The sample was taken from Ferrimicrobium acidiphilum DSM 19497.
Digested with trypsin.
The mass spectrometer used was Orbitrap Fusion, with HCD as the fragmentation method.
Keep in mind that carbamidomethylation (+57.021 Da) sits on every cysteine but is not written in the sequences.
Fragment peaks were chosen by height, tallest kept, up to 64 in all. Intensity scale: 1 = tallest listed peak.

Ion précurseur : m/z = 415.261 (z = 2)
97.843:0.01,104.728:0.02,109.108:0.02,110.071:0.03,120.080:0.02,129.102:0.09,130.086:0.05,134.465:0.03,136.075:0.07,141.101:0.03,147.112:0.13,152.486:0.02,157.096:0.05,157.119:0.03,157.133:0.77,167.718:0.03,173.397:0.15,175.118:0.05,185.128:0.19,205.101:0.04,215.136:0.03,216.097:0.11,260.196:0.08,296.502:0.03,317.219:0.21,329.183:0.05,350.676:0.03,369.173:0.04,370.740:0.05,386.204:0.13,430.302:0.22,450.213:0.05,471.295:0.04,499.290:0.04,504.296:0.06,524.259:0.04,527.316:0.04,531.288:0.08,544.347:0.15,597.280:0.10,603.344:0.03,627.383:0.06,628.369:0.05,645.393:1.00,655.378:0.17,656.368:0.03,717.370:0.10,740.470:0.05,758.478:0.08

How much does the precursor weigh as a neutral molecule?
It comes to 828.507 Da, via (m/z − 1.00728) × 2.

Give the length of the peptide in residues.
The peptide is 8 residues long.

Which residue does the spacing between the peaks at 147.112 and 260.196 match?
The step is 113.084; leucine or isoleucine (L/I) has residue mass 113.084 and matches it.

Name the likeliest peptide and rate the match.
* ALTNLGLK - 0.99

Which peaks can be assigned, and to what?
129.102: y1-H2O; 130.086: y1-NH3; 147.112: y1; 157.133: a2; 185.128: b2; 216.097: internal-TN; 260.196: y2; 317.219: y3; 329.183: internal-LTN; 370.740: y7-H2O++; 386.204: internal-TNLG; 430.302: y4; 527.316: y5-NH3; 544.347: y5; 627.383: y6-H2O; 628.369: y6-NH3; 645.393: y6; 740.470: y7-H2O; 758.478: y7

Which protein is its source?
Large ribosomal subunit protein bL12 (rplL, A0A0D8FXJ3), residues 84 to 91.

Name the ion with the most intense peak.
The ion y6 gives the peak at m/z 645.393; it corresponds to the last 6 residues (TNLGLK), charge 1+.